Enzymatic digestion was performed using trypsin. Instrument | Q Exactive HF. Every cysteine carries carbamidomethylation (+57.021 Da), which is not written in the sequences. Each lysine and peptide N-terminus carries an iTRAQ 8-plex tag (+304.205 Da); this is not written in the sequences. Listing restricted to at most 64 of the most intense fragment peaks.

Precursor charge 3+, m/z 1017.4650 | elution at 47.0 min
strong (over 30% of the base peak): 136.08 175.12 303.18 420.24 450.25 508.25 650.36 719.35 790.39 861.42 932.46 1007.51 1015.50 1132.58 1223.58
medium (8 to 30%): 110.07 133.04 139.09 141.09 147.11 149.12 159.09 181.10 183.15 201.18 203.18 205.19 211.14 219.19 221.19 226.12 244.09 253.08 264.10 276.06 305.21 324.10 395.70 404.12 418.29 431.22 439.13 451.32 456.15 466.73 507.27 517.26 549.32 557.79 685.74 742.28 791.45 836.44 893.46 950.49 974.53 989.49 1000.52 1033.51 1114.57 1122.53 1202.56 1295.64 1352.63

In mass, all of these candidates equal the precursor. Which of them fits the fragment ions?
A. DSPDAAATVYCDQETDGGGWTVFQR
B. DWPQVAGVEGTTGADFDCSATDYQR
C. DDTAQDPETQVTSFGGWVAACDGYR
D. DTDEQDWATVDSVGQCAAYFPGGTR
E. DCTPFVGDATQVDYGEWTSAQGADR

Option A, DSPDAAATVYCDQETDGGGWTVFQR. Matched b and y ions stand at 21 for A, 3 for B, 2 for C, 2 for D and 3 for E.

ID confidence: 99%
Assignments:
450.25  y3
136.08  Y immonium
175.12  y1
1015.50  b8-18
1007.51  y9
861.42  b6
420.24  b1
932.46  b7
650.36  y5
790.39  b5
719.35  b4
1132.58  b9
1223.58  y11
303.18  y2
1033.51  b8
549.32  y4
1114.57  b9-18
1122.53  y10
507.27  b2
893.46  y7
950.49  y8
1295.64  b10
1352.63  y12
836.44  y6
133.04  C(cam) immonium
404.12  internal CDQ
159.09  W immonium
324.10  internal YC
439.13  internal YCD
276.06  internal CD
244.09  internal DQ
989.49  y9-18